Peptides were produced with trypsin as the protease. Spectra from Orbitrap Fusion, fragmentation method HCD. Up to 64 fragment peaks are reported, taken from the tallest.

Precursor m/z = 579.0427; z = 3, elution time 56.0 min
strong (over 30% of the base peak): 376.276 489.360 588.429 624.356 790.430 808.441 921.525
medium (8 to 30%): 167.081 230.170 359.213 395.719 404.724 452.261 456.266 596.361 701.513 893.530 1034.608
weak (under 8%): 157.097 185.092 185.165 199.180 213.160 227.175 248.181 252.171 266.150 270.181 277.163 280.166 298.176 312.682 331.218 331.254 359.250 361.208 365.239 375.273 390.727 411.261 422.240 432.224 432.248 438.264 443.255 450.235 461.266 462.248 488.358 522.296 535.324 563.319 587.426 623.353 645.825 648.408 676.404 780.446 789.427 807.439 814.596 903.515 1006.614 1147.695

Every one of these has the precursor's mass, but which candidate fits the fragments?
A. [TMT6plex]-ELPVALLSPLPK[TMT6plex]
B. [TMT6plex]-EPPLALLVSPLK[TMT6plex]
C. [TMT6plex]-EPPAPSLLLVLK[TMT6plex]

C ([TMT6plex]-EPPAPSLLLVLK[TMT6plex]).

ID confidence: 99%
Interpreted peaks:
624.356,b(4)+
489.360,y(2)+
376.276,y(1)+
588.429,y(3)+
790.430,b(6)-H2O+
808.441,b(6)+
921.525,b(7)+
701.513,y(4)+
359.213,b(1)+
230.170,intact tag
167.081,PS-H2O internal
456.266,b(2)+
1034.608,b(8)+
596.361,a(4)+
893.530,a(7)+
280.166,PSL-H2O internal
814.596,y(5)+
185.165,LV-CO internal
450.235,PPAPS internal
185.092,PS internal
780.446,a(6)+
199.180,LL-CO internal
563.319,PPAPSL internal
298.176,PSL internal
266.150,PPA internal
227.175,LL internal
157.097,PS-CO internal
331.218,a(1)+
1006.614,a(8)+
903.515,b(7)-H2O+
213.160,LV internal
411.261,PSLL internal
359.250,y(1)-NH3+
1147.695,b(9)+